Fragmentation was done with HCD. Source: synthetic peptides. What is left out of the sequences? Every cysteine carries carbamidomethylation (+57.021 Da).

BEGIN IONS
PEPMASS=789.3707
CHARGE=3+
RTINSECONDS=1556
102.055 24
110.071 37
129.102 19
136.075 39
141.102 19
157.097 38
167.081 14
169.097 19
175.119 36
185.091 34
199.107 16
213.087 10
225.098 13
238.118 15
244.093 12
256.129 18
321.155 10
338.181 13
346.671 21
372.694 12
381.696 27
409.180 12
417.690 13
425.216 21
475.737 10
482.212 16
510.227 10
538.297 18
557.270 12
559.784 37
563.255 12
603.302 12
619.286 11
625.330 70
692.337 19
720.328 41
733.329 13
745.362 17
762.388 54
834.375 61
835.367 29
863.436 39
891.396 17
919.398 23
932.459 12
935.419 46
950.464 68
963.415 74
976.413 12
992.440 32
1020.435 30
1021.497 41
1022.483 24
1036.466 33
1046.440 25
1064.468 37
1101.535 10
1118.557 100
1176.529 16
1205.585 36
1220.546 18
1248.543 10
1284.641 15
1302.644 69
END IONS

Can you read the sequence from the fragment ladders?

Precursor m/z 789.3707, charge 3+, neutral mass 2365.090 Da.

y ladder, read from the C-terminal end, beginning with water plus a proton (19.018):
y1 175.119: +156.101 = R
y2 338.181: +163.062 = Y
y3 425.216: +87.035 = S
y4 538.297: +113.081 = L/I
y5 625.330: +87.033 = S
y6 762.388: +137.058 = H
y7 863.436: +101.048 = T
y8 950.464: +87.028 = S
y9 1021.497: +71.033 = A
y10 1118.557: +97.060 = P
y11 1205.585: +87.028 = S
y12 1302.644: +97.059 = P
Last y -> MH+ (whole peptide): 1063.45 = a gap (residues unknown)

Beginning at a proton (1.007), read the b ions from the N-terminus:
b2 199.107: +198.100 = a gap that fits P + T (order open)
b 557.270: +358.163 = a gap (residues unknown)
b 720.328: +163.058 = Y
b 834.375: +114.047 = N
b 963.415: +129.040 = E
b 1064.468: +101.053 = T
b 1248.543: +184.075 = a gap that fits P + S (order open)

Partial sequence: {198.100}{358.163}YNETPSPASTHSLSYR. I and L are not distinguished.

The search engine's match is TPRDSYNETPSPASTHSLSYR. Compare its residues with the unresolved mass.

- TP: calculated 198.100, observed 198.100
- RDS: calculated 358.160, observed 358.163
The whole peptide comes to 2365.093 Da, against 2365.090 measured.

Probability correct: 99%
Ion assignments: y1+ at 175.119 | y2+ at 338.181 | y3+ at 425.216 | y4+ at 538.297 | y5+ at 625.330 | y6+ at 762.388 | y6++ at 381.696 | y7+ at 863.436 | y8+ at 950.464 | y8++ at 475.737 | y9+ at 1021.497 | y10+ at 1118.557 | y10++ at 559.784 | y11+ at 1205.585 | y11++ at 603.302 | y12+ at 1302.644 | b2+ at 199.107 | b5+ at 557.270 | b6+ at 720.328 | b7+ at 834.375 | b7++ at 417.690 | b8+ at 963.415 | b8++ at 482.212 | b9+ at 1064.468 | b11+ at 1248.543 | y2-NH3+ at 321.155 | y6-NH3+ at 745.362 | y6-H2O++ at 372.694 | y8-H2O+ at 932.459 | y10-NH3+ at 1101.535 | y12-H2O+ at 1284.641 | b7-NH3++ at 409.180 | b9-H2O+ at 1046.440 | a6+ at 692.337 | a8+ at 935.419 | a9+ at 1036.466 | a11+ at 1220.546 | internal PA-CO at 141.102 | internal PS-CO at 157.097 | internal PS-H2O at 167.081 | internal PA at 169.097 | internal PS at 185.091 | internal HS at 225.098 | internal SPA-H2O at 238.118 | internal NE at 244.093 | internal SPA at 256.129 | internal PRDSY at 619.286 | internal PRDSYN at 733.329 | imm(E) at 102.055 | imm(H) at 110.071 | imm(Y) at 136.075